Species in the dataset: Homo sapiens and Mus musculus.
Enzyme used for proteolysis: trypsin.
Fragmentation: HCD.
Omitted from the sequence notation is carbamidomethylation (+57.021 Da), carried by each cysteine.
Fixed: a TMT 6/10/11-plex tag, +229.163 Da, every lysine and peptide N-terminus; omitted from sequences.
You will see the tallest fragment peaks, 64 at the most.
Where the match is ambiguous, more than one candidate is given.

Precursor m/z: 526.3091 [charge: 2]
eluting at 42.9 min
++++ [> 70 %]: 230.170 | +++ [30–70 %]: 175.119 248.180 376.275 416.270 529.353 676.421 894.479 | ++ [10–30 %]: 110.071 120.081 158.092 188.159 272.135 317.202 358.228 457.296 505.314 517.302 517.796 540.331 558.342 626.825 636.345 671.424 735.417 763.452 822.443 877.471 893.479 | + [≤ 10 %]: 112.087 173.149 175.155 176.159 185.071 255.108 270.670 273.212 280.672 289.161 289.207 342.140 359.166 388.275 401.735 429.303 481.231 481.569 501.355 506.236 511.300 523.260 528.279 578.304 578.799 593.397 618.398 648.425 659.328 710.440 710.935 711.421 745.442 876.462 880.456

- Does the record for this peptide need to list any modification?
  No modifications to list.

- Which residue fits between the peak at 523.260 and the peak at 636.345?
  The gap comes to 113.085. The residue that fits is leucine or isoleucine (L/I), residue mass 113.084.

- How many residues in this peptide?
  Peptide length = 7 residues.

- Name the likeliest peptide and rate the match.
  SVLFSNR, probability 0.99

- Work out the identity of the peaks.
  intact tag	230.17
b_3	529.35
y_1	175.12
b_2	416.27
b_4	676.42
b_1	317.20
prec-NH3^2+	517.80
prec-H2O^2+	517.30
Imm-F	120.08
b_5	763.45
y_2-NH3	272.14
y_1-NH3	158.09
y_5	636.35
y_6	735.42
y_3-NH3	359.17
Imm-R-NH3	112.09
a_2	388.28
y_4	523.26
a_1	289.21
b_5-H2O	745.44
y_4-NH3	506.24
y_2	289.16
a_3	501.36
a_4	648.43

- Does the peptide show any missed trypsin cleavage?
  There are none.